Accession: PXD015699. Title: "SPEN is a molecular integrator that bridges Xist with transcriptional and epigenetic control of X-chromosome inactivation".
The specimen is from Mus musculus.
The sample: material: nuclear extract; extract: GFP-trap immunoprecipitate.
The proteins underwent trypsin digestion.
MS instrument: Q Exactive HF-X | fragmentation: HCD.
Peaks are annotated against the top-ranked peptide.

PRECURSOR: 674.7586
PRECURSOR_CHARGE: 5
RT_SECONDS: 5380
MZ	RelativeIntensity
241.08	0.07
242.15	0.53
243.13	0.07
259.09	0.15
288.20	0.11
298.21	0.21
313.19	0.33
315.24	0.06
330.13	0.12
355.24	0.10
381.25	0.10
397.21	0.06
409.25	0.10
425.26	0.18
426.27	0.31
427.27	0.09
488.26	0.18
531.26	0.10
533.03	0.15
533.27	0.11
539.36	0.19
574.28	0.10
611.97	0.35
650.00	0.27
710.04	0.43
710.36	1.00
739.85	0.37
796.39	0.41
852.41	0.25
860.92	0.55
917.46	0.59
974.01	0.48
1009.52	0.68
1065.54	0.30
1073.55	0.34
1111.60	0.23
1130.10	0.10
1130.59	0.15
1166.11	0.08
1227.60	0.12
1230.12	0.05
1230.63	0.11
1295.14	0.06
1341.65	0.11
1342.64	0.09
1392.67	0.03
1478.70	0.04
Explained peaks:
288.20 → y2
425.26 → y3
488.26 → y8++
1227.60 → y10
1341.65 → y11
1478.70 → y12
739.85 → y12++
796.39 → y13++
531.26 → y13+++
860.92 → y14++
574.28 → y14+++
917.46 → y15++
611.97 → y15+++
974.01 → y16++
1009.52 → y17++
1073.55 → y18++
1130.10 → y19++
1230.12 → y21++
298.21 → b3
426.27 → b4
539.36 → b5
1111.60 → b11
852.41 → y14-NH3++
409.25 → b4-NH3
241.08 → internal-EE-H2O
242.15 → internal-IQ
243.13 → internal-IE
259.09 → internal-EE
313.19 → internal-AIQ
330.13 → internal-EEA
355.24 → internal-LIQ
1230.63 → y21++ isotope
Interpretation: ALIQLGSVEEAIQALIELHNHDLGENHHLR
Estimated confidence: 99%
Chemical formula: C147H237N45O46 | Calculated monoisotopic mass: 3368.7589 Da | Matched intensity: 72% | Bond coverage: 17 of 29 | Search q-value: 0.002 | From protein: Polypyrimidine tract-binding protein 3 (Ptbp3, Q8BHD7) | Protein's organism: Mus musculus | Measured neutral mass: 3368.757 Da | Cleavage: one end was not made by the enzyme